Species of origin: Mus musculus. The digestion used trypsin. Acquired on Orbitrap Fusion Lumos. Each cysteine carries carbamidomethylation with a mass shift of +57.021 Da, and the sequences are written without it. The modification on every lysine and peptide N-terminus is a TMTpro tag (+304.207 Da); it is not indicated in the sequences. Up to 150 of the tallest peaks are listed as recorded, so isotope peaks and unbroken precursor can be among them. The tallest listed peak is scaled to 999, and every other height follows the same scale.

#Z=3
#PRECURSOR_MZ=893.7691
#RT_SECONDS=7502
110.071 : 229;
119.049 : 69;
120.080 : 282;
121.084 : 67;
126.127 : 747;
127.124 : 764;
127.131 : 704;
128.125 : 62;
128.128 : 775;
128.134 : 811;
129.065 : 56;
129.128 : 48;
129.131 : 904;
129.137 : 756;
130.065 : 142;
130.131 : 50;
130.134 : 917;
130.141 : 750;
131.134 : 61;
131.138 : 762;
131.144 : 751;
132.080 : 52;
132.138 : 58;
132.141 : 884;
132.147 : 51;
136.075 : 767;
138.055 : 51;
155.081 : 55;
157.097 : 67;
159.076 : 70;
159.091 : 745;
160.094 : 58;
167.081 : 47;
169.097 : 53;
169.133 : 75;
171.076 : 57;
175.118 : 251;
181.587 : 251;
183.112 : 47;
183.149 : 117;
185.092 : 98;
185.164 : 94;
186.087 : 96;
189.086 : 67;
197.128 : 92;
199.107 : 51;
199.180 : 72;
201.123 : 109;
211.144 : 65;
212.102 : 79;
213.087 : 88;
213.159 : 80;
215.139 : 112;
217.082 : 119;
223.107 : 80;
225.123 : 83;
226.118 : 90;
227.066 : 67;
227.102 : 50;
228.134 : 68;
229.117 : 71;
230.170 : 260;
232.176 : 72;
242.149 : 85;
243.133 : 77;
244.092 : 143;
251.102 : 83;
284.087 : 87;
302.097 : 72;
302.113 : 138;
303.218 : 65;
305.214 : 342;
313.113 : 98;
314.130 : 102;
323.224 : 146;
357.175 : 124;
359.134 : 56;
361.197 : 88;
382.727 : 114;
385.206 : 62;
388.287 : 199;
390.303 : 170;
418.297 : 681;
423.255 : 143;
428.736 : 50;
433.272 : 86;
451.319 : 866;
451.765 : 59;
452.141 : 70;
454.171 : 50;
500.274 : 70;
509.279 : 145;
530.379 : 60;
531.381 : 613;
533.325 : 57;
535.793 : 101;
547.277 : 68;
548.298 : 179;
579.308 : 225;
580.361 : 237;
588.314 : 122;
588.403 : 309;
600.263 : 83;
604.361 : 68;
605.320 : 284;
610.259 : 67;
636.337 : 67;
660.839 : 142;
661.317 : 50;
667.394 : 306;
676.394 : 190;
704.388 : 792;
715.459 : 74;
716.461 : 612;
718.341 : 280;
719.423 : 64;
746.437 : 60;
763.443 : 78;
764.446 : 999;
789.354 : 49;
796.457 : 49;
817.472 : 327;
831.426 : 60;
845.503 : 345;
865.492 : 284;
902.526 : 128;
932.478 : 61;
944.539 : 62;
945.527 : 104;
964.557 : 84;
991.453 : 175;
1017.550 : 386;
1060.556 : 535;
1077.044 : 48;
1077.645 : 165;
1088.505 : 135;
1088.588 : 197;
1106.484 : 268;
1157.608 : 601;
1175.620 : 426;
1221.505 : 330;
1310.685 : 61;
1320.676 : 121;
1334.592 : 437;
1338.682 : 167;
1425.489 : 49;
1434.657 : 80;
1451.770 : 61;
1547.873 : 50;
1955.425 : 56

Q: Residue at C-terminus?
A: Arginine, i.e. R.

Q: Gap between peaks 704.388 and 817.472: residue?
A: Observed difference: 113.084. Matching residue: leucine or isoleucine (L/I). Residue mass: 113.084.

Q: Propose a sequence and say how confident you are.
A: QDGVLQDWVIDDCIGNWWR (prob. 0.99)

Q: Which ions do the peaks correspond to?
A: tag reporter at 126.13, tag reporter at 127.12, tag reporter at 127.13, tag reporter at 128.13, tag reporter at 128.13, tag reporter at 128.13, tag reporter at 129.13, tag reporter at 129.13, tag reporter at 129.14, tag reporter at 130.13, tag reporter at 130.13, tag reporter at 130.14, tag reporter at 131.13, tag reporter at 131.14, tag reporter at 131.14, tag reporter at 132.14, tag reporter at 132.14, tag reporter at 132.15, imm W at 159.09, imm W M+1 at 160.09, y1 at 175.12, cleaved tag at 305.21, int. LQD at 357.18, y2 at 361.20, int. DGVL at 385.21, b1 at 433.27, y3 at 547.28, b2 at 548.30, b3 at 605.32, y4 at 661.32, a4 at 676.39, b4 at 704.39, y5 at 718.34, b5 at 817.47, y6 at 831.43, b6 at 945.53, y7 at 991.45, b7 at 1060.56, y8 at 1106.48, y9 at 1221.51, y10 at 1334.59

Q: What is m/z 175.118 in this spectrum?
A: For m/z 175.118, the assignment is y1: the last residue (R), charge 1+.